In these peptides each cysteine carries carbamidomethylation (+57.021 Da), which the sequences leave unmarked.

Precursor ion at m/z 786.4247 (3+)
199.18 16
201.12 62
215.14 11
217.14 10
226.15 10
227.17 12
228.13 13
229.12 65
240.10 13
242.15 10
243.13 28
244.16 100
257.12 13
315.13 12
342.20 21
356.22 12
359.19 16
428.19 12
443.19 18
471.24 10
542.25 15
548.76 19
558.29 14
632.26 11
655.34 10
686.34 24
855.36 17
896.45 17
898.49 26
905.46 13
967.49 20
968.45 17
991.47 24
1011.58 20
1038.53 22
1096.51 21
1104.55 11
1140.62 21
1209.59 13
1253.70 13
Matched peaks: 244.16 -> y(2) +PK, 359.19 -> y(3) +D, 558.29 -> y(5) +QA, 686.34 -> y(6) +Q, 898.49 -> y(8) +LV, 1011.58 -> y(9) +L, 1140.62 -> y(10) +E, 1253.70 -> y(11) +I, 229.12 -> b(2) +DL, 342.20 -> b(3) +I, 471.24 -> b(4) +E, 991.47 -> b(9), 1104.55 -> b(10) +I, 226.15 -> y(2)-H2O, 201.12 -> a(2), 199.18 -> internal-LI-CO, 215.14 -> internal-IE-CO, 227.17 -> internal-LI, 228.13 -> internal-VQ, 243.13 -> internal-IE, 257.12 -> internal-QQ, 315.13 -> internal-QAD, 356.22 -> internal-LIE, 443.19 -> internal-QQAD
Candidate sequences: {"DLIETYGQAIIELLVQQADPK": "near certain"}
Precursor error: -0.1 ppm; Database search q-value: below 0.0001; From protein: Prosaposin (PSAP, A0A671YNA5); Taxon: Sparus aurata; Neutral mass: 2356.252 Da; Residues the ladder does not order: D1-L2, T5-A9, L14-V15, Q17-A18, P20-K21
Likely interfering peptide: NYHPNTQIQILAAGAETMLFK (3+, m/z 787.41): 896.45 -> y(8), 967.49 -> y(9), 968.45 -> b(8), 1038.53 -> y(10), 1096.51 -> b(9), 1209.59 -> b(10)

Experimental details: Species sampled: Sparus aurata. Sample details: material: skin mucus; treatment: hypoxia. Enzymatic digestion was performed using trypsin. Instrument = Q Exactive.